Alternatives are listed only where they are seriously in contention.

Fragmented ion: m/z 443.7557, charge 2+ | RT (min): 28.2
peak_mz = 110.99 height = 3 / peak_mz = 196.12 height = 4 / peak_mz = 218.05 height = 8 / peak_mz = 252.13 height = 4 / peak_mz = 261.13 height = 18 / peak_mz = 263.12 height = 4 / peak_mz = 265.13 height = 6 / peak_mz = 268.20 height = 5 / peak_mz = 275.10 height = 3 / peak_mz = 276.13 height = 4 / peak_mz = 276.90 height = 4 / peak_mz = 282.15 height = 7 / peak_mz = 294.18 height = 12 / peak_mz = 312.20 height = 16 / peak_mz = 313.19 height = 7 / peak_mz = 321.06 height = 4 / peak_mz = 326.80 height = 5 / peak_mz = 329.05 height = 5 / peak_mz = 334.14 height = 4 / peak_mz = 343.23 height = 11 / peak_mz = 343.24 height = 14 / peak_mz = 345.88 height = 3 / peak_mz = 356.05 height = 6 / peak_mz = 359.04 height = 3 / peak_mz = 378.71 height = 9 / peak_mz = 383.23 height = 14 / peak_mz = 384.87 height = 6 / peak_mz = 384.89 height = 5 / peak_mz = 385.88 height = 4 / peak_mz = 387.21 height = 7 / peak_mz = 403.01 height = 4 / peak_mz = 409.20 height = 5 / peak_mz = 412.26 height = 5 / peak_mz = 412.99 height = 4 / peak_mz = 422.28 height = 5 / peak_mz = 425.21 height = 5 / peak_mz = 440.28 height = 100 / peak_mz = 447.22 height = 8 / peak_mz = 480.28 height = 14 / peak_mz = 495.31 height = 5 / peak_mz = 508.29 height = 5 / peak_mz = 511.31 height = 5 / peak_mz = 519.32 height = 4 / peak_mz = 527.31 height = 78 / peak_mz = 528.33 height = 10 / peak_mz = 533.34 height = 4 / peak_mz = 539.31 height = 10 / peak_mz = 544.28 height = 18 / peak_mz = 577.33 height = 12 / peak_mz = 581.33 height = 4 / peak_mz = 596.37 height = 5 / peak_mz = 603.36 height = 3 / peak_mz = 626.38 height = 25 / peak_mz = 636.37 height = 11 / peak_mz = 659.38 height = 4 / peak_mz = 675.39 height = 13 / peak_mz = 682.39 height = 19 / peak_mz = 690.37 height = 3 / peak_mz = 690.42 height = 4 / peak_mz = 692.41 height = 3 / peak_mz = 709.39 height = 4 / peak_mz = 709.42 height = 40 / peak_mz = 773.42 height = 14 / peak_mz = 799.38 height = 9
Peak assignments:
343.24 → y3 +PVK
440.28 → y4 +P
527.31 → y5 +S
626.38 → y6 +V
773.42 → y7 +M[Oxidation]
387.21 → y7++
261.13 → b2 +LM[Oxidation]
447.22 → b4 +VS
544.28 → b5 +P
709.42 → y7-CH4SO
378.71 → y7-NH3++
383.23 → b4-CH4SO
480.28 → b5-CH4SO
577.33 → b6-CH4SO
334.14 → internal-M[Oxidation]VS
ID: LM[Oxidation]VSPPVK (confidence 99%)
Modifications: oxidation on M2
Elemental formula: C40H71N9O11S
Mass error: -2.8 ppm
Matched intensity: 56%
Backbone bonds with an ion: 5 of 7
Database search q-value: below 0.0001
Precursor neutral mass: 885.497 Da

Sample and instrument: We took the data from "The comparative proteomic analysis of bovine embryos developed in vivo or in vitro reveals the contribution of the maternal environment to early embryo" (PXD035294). The sample is from Bos taurus. The study compares the proteome of bovine embryos developed in vivo (recovered from superovulated, inseminated donors) with embryos produced in vitro, to assess the maternal contribution to early development. Pools of 4 grade-1 embryos at five stages (4-6 cell, 8-12 cell, morula, compact morula, blastocyst) were analysed by label-free quantitative nanoLC-MS/MS, with 3-4 pools per origin and stage. Sample conditions: material: pool of 4 embryos; time: 8-12 cell stage. Enzyme: trypsin. Instrument used: timsTOF.